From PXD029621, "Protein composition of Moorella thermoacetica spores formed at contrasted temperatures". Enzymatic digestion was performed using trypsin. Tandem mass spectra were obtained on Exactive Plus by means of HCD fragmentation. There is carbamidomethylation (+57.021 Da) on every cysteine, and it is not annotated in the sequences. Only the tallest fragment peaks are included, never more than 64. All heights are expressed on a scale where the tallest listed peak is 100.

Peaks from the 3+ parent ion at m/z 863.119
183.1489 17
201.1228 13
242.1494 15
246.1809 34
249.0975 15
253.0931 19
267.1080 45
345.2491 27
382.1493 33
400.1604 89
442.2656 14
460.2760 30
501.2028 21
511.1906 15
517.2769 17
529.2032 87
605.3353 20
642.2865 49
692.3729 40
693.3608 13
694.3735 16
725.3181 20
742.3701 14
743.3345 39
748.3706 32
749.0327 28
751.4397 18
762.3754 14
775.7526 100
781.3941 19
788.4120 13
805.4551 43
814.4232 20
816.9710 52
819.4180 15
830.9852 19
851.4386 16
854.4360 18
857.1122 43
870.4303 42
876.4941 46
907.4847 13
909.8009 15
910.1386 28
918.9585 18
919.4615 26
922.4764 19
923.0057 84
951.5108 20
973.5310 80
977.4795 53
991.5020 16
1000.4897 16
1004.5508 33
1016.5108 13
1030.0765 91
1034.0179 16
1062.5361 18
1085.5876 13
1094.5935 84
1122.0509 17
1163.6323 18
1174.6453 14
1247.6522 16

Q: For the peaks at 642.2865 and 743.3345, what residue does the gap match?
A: Spacing 101.0480 -> threonine (T), residue mass 101.0477.

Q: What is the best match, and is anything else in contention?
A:
- FDHELTPDALREVIAEYKDVVK, very high

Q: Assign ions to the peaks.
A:
y2 246.1809
y3 345.2491
y4 460.2760
y6 751.4397
y8 951.5108
y14^2 816.9710
y16^2 923.0057
y17^2 973.5310
y18^2 1030.0765
y19^2 1094.5935
y20^3 775.7526
b3 400.1604
b4 529.2032
b5 642.2865
b6 743.3345
b13^2 762.3754
b15^2 854.4360
b16^2 918.9585
b17^2 1000.4897
b19^2 1122.0509
y4-18 442.2656
y19-18^2 1085.5876
b3-18 382.1493
b4-18 511.1906
b6-18 725.3181
precursor-18^3 857.1122
internal HE-18 249.0975
internal DH 253.0931
internal HE 267.1080
b16^2 M+1 919.4615